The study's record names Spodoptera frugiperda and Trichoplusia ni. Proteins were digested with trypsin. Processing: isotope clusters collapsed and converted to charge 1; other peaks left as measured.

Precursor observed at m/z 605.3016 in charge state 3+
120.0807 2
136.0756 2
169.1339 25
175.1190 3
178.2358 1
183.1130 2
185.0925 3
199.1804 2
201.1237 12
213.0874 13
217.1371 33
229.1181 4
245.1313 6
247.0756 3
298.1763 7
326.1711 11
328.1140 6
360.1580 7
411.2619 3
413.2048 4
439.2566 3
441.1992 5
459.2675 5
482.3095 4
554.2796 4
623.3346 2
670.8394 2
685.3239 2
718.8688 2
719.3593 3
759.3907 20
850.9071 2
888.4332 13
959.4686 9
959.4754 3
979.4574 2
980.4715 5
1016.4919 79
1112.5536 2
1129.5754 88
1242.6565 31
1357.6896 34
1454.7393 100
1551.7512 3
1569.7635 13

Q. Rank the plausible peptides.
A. IMDPN[+0.9840]IIGAEHYNVAR (95%)

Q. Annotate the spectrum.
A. 136.0756 (Y immonium), 175.1190 (y1), 185.0925 (DP-CO internal), 201.1237 (N[+0.9840]I-CO internal), 213.0874 (DP internal), 217.1371 (a2), 229.1181 (N[+0.9840]I internal), 245.1313 (b2), 247.0756 (MD internal), 326.1711 (PN[+0.9840]I internal), 328.1140 (DPN[+0.9840] internal), 360.1580 (b3), 439.2566 (PN[+0.9840]II internal), 441.1992 (DPN[+0.9840]I internal), 459.2675 (y4), 670.8394 (y12-NH3(2+)), 685.3239 (b6), 718.8688 (y13-H2O(2+)), 719.3593 (y13-NH3(2+)), 759.3907 (y6), 850.9071 (y15(2+)), 888.4332 (y7), 959.4686 (y8), 1016.4919 (y9), 1112.5536 (y10-NH3), 1129.5754 (y10), 1242.6565 (y11), 1357.6896 (y12), 1454.7393 (y13), 1551.7512 (y14-H2O), 1569.7635 (y14)

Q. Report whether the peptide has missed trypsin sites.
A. None were missed.

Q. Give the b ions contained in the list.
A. b2, b3 and b6.